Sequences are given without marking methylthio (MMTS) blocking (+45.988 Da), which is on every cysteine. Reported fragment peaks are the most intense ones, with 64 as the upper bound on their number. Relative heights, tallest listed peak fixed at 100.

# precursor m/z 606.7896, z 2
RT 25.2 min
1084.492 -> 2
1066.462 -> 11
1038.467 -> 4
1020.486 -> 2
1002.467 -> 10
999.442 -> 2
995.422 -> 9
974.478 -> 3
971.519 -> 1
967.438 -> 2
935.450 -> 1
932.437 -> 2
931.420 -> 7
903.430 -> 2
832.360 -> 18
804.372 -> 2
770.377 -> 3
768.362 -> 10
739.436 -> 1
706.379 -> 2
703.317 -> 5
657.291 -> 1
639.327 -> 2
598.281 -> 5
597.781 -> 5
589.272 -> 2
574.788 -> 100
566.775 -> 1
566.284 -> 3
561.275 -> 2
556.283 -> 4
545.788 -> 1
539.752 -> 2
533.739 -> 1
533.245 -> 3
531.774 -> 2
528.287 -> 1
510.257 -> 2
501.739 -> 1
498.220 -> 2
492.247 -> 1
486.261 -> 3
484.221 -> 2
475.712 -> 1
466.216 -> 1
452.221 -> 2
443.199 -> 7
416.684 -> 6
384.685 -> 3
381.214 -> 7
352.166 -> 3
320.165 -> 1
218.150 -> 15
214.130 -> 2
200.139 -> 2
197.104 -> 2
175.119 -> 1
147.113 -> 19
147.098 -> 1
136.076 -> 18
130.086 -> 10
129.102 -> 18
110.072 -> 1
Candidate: GRNDLM[+15.9949]EYAK
Confidence: 99%
Formula: C50H81N15O18S | Calculated mass: 1211.5605 Da | Share of listed intensity explained: 84% | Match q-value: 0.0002 | Protein's organism: Rattus norvegicus | Neutral mass: 1211.565 Da | Residues the ladder does not order: G1-R2, N3-D4
Annotation:
mz,ion
147.113,y1+
218.150,y2+
381.214,y3+
510.257,y4+
657.291,y5+
770.377,y6+
999.442,y8+
214.130,b2+
443.199,b4+
556.283,b5+
703.317,b6+
352.166,b6++
832.360,b7+
416.684,b7++
995.422,b8+
498.220,b8++
1066.462,b9+
533.739,b9++
129.102,y1-H2O+
130.086,y1-NH3+
200.139,y2-H2O+
492.247,y4-H2O+
706.379,y6-CH4SO+
935.450,y8-CH4SO+
197.104,b2-NH3+
768.362,b7-CH4SO+
1002.467,b9-CH4SO+
528.287,a5+
804.372,a7+
1038.467,a9+
574.788,precursor-CH4SO++
597.781,precursor-H2O++
598.281,precursor-NH3++
136.076,immonium Y

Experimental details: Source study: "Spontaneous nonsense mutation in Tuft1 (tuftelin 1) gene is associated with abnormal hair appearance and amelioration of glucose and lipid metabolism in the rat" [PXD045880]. The sample was obtained from Rattus norvegicus. Sample details: strain: BXH6 recombinant inbred; material: liver; genotype: wild type. Digestion protease: trypsin. Tandem mass spectra were obtained on Orbitrap Exploris 480 by means of HCD fragmentation.